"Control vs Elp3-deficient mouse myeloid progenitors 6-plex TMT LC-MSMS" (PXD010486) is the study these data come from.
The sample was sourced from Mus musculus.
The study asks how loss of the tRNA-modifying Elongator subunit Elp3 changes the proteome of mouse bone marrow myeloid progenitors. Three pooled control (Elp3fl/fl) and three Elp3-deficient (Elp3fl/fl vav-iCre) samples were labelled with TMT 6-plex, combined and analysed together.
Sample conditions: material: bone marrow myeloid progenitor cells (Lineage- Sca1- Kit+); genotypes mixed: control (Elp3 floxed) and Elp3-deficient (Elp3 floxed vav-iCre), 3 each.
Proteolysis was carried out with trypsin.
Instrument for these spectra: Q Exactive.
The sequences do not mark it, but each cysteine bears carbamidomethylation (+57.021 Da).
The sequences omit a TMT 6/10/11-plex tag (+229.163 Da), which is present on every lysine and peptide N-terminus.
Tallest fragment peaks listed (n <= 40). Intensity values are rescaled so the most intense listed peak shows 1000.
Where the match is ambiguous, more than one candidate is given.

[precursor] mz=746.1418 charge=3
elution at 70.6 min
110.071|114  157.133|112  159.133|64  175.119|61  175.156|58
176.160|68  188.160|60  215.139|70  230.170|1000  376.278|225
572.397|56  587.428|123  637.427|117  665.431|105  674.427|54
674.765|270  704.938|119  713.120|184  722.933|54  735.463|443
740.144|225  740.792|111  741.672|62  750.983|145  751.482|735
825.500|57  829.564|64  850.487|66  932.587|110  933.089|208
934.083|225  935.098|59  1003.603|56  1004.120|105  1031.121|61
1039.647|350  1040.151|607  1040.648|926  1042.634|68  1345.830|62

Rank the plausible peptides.
1. KLESKLDYKPV (confidence 99%)

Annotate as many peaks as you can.
y2 = 215.139, whole tag = 230.170, y3 = 572.397, b1 = 587.428, b5 2+ = 637.427, y4 = 735.463, precursor-H2O 3+ = 740.144, b7 2+ = 751.482, y10 2+ = 825.500, b3 = 829.564, y5 = 850.487

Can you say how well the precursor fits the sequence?
Theoretical m/z = 746.1411, thus error = +1.0 ppm.

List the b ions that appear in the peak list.
b1, b3, b5 and b7.